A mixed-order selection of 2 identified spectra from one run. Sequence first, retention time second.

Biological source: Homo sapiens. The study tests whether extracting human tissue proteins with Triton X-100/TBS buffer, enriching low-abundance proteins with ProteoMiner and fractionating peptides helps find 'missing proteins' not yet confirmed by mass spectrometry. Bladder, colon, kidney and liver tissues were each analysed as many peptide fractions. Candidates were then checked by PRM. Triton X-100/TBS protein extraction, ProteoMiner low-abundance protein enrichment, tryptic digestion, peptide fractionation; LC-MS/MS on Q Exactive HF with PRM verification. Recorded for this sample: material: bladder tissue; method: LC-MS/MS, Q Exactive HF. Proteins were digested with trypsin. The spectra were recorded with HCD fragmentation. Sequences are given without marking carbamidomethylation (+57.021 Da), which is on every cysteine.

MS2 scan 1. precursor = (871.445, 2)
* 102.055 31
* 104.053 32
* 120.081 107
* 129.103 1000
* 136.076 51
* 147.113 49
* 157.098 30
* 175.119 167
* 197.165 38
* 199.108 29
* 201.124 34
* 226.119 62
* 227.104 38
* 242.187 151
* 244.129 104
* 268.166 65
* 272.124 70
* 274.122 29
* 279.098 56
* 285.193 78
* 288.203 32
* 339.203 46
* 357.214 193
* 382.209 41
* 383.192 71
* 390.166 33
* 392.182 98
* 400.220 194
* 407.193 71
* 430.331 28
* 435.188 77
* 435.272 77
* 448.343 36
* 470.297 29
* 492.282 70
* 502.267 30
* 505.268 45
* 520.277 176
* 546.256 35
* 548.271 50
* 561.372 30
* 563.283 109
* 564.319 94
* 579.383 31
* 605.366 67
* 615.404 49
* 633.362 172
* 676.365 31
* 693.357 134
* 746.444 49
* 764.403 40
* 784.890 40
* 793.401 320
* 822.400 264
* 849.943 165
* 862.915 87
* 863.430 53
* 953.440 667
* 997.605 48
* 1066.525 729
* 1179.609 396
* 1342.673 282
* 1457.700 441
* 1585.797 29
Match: (carb)-IKDYLLMEEEFIR [almost certain]
Fragment ions: immonium E (102.06); immonium M (104.05); immonium F (120.08); a1 (129.10); immonium Y (136.08); b1 (157.10); y1 (175.12); int(KD) (244.13); b2-NH3 (268.17); int(DY) (279.10); b2 (285.19); y2 (288.20); b3-H2O (382.21); b3-NH3 (383.19); int(DYL) (392.18); b3 (400.22); int(KDY) (407.19); y3 (435.27); int(DYLL) (505.27); int(KDYL) (520.28); b4-NH3 (546.26); b4 (563.28); y4 (564.32); b5 (676.37); y5 (693.36); y12-NH3(2+) (784.89); y12(2+) (793.40); y6 (822.40); y7 (953.44); y8 (1066.53); y9 (1179.61); y10 (1342.67); y11 (1457.70); y12 (1585.80)
Retention time: 104.0 min

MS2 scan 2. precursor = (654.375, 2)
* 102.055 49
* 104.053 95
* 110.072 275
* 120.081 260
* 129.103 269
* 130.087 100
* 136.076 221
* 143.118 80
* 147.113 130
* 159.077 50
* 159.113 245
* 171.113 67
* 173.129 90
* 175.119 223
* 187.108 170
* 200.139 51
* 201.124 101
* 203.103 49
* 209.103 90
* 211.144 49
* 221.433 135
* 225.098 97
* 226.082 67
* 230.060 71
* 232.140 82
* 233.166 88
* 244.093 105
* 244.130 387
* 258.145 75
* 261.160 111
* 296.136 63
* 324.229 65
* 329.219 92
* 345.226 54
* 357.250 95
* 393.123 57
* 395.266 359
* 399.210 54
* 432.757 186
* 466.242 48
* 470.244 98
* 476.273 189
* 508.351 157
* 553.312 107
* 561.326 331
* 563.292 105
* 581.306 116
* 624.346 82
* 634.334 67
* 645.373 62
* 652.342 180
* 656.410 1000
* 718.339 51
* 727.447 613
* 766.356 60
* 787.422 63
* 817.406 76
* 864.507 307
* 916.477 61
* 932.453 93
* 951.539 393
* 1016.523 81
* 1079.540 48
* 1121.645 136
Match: SVGLSHAPTLLGR [almost certain]
Fragment ions: immonium H (110.07); int(GL-CO) (143.12); a2 (159.11); int(GL) (171.11); int(LS-CO) (173.13); y1 (175.12); b2 (187.11); int(LS) (201.12); int(HA) (209.10); int(SH) (225.10); y2 (232.14); b3 (244.13); int(GLS) (258.15); int(SHA) (296.14); y3 (345.23); y8(2+) (432.76); y9(2+) (476.27); a6 (553.31); y11(2+) (561.33); b6-H2O (563.29); b6 (581.31); a7 (624.35); b7-H2O (634.33); parent-H2O(2+) (645.37); b7 (652.34); y6 (656.41); y7 (727.45); y8 (864.51); y9 (951.54); y11 (1121.65)
Retention time: 52.4 min